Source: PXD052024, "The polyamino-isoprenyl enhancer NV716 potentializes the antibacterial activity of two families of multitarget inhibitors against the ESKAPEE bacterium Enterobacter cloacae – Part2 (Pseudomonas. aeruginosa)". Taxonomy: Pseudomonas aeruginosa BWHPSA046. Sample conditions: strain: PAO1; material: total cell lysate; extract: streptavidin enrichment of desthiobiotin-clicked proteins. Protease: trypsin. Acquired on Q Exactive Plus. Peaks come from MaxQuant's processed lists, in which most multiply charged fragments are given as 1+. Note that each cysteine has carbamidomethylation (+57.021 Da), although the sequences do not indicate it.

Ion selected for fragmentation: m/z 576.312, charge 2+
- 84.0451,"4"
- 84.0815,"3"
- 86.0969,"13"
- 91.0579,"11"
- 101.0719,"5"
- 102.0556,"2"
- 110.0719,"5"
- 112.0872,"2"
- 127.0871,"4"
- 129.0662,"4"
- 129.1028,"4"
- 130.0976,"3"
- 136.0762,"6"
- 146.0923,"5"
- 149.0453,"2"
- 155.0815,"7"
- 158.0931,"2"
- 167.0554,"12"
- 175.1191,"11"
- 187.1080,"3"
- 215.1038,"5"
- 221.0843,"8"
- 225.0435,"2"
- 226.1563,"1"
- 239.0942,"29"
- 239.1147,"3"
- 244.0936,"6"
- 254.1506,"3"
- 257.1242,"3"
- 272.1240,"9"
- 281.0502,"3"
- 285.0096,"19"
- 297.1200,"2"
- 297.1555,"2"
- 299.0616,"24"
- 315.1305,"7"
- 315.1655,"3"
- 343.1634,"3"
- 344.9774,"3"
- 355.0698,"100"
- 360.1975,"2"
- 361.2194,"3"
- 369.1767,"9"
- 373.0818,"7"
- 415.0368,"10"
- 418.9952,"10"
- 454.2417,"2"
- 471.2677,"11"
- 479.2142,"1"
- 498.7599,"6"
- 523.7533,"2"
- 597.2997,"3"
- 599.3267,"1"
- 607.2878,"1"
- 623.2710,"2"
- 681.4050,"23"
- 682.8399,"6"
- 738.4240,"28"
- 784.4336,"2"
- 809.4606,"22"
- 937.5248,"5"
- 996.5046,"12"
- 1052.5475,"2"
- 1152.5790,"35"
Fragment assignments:
y1 175.1191
y5 471.2677
y7 681.4050
y8 738.4240
y9 809.4606
y11 937.5248
y12 1052.5475
b2 215.1038
b3 272.1240
b4 343.1634
y1-NH3 158.0931
y5-NH3 454.2417
a2 187.1080
a4 315.1655
int DGA 244.0936
int GAAG 257.1242
int AAGP 297.1555
int DGAA 315.1305
immonium L/I 86.0969
immonium R-NH3 112.0872
Possible identities: {"VDGAAGPLPAGAR": "99%"}
Modified residues: none | Formula: C49H82N16O16 | Matched intensity: 30% | Bonds covered: 8 of 12 | Neutral mass: 1150.609 Da